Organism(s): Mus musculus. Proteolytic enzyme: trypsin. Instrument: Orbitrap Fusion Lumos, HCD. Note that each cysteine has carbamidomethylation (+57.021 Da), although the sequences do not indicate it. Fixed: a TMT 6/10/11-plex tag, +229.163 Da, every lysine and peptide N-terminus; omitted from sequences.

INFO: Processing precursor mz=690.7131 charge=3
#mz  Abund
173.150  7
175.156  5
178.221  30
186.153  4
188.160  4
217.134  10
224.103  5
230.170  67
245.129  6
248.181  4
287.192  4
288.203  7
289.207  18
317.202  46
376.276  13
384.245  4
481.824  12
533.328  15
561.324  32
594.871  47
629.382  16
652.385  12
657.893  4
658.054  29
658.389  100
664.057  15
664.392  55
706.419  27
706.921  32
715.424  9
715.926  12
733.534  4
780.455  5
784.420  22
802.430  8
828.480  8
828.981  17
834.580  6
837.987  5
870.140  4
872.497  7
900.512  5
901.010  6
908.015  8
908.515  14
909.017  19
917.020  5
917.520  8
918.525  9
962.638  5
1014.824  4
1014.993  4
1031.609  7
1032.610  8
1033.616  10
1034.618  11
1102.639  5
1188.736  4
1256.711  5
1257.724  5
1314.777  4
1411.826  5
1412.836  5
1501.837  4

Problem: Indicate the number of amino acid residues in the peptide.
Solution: Residues: 12.

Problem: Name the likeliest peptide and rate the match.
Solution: SPFPGS[Phospho]PEQTKK
Estimated confidence: 99%

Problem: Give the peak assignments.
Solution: 217.13 (int PF-CO) | 230.17 (cleaved tag) | 245.13 (int PF) | 289.21 (a1) | 317.20 (b1) | 376.28 (y1) | 481.82 (y4^2) | 533.33 (a3) | 561.32 (b3) | 594.87 (y6^2) | 629.38 (y7-H3PO4^2) | 657.89 (y8-H3PO4^2) | 658.05 (parent-H3PO4^3) | 706.42 (y9-H3PO4^2) | 706.92 (y9-H3PO4^2 M+1) | 733.53 (y2) | 784.42 (b6-H3PO4) | 828.48 (y11-H3PO4^2) | 834.58 (y3) | 962.64 (y4) | 1188.74 (y6) | 1314.78 (y8-H3PO4) | 1411.83 (y9-H3PO4) | 1412.84 (y9-H3PO4 M+1)

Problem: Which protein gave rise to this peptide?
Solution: tRNA (guanine-N(7)-)-methyltransferase non-catalytic subunit WDR4 (Wdr4, Q9EP82), residues 392 to 403.

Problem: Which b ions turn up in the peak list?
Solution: b1 and b3.

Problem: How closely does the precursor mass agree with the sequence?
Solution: The expected m/z is 690.7128, making the error +0.4 ppm.

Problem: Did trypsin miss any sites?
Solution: Yes, 1; the enzyme did not cut after K11.